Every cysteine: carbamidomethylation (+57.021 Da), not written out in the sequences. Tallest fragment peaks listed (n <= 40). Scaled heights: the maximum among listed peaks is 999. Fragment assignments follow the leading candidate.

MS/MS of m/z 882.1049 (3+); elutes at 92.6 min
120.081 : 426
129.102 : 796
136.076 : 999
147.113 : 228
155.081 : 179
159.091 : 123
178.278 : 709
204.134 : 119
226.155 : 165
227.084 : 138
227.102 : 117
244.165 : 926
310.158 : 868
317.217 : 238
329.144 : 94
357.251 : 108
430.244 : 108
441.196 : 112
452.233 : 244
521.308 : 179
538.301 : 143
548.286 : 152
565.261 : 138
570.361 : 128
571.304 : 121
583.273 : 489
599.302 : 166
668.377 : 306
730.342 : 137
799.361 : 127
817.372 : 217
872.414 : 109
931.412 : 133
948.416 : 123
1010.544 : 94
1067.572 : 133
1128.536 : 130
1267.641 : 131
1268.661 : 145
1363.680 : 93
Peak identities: y1 147.113, y2 244.165, y3 357.251, y5 570.361, y9 1010.544, y10 1067.572, y12 1267.641, b3 583.273, b4 730.342, b5 817.372, b6 948.416, y1-18 129.102, y2-18 226.155, b3-18 565.261, b5-18 799.361, internal DVN 329.144, internal PGFK 430.244, internal PEVD 441.196, internal PK(bio)F 599.302, immonium F 120.081
Rank 1: MPK(bio)FSMPGFKAEGPEVDVNLPK, favoured, 70%

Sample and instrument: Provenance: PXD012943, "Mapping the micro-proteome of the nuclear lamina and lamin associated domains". The sample material stems from Mus musculus. Protein digestion was performed with trypsin. How were the spectra acquired? On LTQ Orbitrap, using HCD.